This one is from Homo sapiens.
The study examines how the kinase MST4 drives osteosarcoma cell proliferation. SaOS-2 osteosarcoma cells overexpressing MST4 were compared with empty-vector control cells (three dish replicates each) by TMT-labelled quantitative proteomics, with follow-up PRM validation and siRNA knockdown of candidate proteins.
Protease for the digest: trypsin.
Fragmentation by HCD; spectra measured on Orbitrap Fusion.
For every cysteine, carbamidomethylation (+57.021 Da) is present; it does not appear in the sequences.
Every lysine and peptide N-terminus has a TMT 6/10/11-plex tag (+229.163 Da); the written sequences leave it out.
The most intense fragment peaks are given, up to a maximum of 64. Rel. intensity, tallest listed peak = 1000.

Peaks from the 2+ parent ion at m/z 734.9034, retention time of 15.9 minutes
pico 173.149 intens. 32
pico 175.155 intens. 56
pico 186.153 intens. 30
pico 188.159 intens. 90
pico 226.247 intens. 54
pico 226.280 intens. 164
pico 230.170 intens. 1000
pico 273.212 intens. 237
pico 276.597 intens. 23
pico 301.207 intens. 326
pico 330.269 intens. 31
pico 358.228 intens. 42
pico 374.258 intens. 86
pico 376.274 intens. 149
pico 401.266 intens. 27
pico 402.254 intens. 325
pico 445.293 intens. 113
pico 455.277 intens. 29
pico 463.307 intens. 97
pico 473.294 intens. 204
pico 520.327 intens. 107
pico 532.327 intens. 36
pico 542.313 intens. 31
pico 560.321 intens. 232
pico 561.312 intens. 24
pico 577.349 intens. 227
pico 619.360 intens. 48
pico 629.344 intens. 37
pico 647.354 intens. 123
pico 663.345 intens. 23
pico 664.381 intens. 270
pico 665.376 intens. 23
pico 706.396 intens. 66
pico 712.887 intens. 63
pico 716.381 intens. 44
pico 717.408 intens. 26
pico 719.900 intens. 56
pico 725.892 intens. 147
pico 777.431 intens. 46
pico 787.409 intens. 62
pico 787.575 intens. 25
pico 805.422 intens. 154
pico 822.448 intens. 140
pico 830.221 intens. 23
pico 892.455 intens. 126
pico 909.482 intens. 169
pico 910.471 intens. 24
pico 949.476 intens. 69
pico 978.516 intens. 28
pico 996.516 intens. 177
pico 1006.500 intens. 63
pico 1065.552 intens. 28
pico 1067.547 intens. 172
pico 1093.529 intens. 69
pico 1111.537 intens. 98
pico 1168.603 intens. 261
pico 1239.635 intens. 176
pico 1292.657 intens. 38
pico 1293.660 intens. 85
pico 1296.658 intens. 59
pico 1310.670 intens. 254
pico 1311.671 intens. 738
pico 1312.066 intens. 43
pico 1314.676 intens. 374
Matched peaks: 230.17 cleaved tag, 273.21 a1, 301.21 b1, 374.26 a2, 376.27 y1, 402.25 b2, 445.29 a3, 455.28 b3-H2O, 463.31 y2, 473.29 b3, 520.33 y3, 532.33 a4, 542.31 b4-H2O, 560.32 b4, 577.35 y4, 619.36 a5, 629.34 b5-H2O, 647.35 b5, 664.38 y5, 716.38 b6-H2O, 717.41 y6-H2O, 725.89 prec-H2O++, 777.43 a7, 787.41 b7-H2O, 805.42 b7, 822.45 y7, 892.46 b8, 909.48 y8, 949.48 b9, 996.52 y9, 1006.50 b10, 1067.55 y10, 1093.53 b11, 1168.60 y11
Hits:
1. ATASSSASGGSK - high
Modifications: only the fixed ones
Formula: C54[13C]8H107N15[15N]2O23
Error: -0.8 ppm
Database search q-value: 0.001
Source protein: ATP-dependent RNA helicase SUPV3L1, mitochondrial (SUPV3L1, Q8IYB8)
Location: 46-57
Neutral mass: 1467.792 Da
Specificity: one end was not made by the enzyme